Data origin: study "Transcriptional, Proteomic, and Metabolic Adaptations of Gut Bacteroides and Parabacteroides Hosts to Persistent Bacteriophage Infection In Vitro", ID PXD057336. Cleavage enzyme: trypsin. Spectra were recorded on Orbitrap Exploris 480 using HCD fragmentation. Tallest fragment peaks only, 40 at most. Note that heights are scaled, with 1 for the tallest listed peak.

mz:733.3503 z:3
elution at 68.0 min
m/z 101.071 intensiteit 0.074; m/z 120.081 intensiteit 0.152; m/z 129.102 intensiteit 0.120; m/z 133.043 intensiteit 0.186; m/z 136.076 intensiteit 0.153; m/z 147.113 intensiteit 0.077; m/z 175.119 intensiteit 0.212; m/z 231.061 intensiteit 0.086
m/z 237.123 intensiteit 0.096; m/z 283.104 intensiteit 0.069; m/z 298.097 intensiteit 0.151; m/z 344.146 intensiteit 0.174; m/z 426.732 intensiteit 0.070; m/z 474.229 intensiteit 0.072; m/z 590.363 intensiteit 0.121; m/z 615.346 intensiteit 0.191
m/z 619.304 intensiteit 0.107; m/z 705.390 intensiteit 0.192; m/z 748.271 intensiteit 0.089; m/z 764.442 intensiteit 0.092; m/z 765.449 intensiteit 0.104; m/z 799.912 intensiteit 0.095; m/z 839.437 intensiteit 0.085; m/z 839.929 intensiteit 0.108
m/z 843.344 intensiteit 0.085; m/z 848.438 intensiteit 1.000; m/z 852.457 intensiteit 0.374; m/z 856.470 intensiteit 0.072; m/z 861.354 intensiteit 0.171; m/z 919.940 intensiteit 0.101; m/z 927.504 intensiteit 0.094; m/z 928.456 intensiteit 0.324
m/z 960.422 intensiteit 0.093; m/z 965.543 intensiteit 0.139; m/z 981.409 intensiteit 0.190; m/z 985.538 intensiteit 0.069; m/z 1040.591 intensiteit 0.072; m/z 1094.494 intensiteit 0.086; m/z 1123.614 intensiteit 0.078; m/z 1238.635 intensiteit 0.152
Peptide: C(cam)HYEGTLVDGTLFDSSIKR
Probability correct: 90%
Formula: C95H148N26O32S; Monoisotopic mass: 2197.0474 Da; Error: -8.3 ppm; Intensity explained: 40%; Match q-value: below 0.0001; Residues whose order the peaks leave open: C1-H2, Y3-T6, G10-T11, S15-K18
Matched peaks:
| m/z | ion |
|---|---|
| 852.457 | y(7) |
| 175.119 | y(1) |
| 705.390 | y(6) |
| 133.043 | a(1) |
| 861.354 | b(7) |
| 136.076 | imm(Y) |
| 1238.635 | y(11) |
| 120.081 | imm(F) |
| 298.097 | b(2) |
| 965.543 | y(8) |
| 590.363 | y(5) |
| 960.422 | b(8) |
| 748.271 | b(6) |
| 843.344 | b(7)-H2O |
| 1123.614 | y(10) |
| 426.732 | y(7)^2 |